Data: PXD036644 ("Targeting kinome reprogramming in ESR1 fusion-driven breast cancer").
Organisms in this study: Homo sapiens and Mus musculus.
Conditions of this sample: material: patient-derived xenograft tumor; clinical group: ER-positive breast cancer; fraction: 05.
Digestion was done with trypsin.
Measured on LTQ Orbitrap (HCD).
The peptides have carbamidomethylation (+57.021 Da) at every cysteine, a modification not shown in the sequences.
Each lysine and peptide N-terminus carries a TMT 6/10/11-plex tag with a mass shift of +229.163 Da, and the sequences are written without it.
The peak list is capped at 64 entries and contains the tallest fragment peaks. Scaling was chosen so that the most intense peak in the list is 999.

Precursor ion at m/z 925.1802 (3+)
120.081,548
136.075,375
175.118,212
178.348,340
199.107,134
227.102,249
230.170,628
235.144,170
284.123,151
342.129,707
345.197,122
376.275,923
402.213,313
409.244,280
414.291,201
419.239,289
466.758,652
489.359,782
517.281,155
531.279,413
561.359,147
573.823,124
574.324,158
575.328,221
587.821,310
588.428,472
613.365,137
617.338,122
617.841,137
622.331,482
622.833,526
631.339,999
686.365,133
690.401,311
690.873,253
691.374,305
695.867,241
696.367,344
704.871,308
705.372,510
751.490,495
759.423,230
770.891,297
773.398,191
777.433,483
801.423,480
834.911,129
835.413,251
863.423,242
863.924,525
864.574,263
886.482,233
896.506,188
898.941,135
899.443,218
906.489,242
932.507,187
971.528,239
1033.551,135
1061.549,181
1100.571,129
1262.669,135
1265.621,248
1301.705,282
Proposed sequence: DKDDELSFMEGAIIYVIK - 99%
Theoretical neutral mass: 2772.5228 Da | Bonds covered: 15 of 17 | Residues the ladder does not order: K2-D3, M9-E10
Explained peaks:
376.275  y1
489.359  y2
588.428  y3
751.490  y4
864.574  y5
345.197  b1
409.244  b3 2+
932.507  b4
466.758  b4 2+
1061.549  b5
531.279  b5 2+
587.821  b6 2+
631.339  b7 2+
704.871  b8 2+
834.911  b10 2+
863.423  b11 2+
898.941  b12 2+
622.331  b7-H2O 2+
695.867  b8-H2O 2+
1033.551  a5
120.081  F immonium
136.075  Y immonium
230.170  tag ion
622.833  b7-H2O 2+ iso1
696.367  b8-H2O 2+ iso1
705.372  b8 2+ iso1
835.413  b10 2+ iso1
899.443  b12 2+ iso1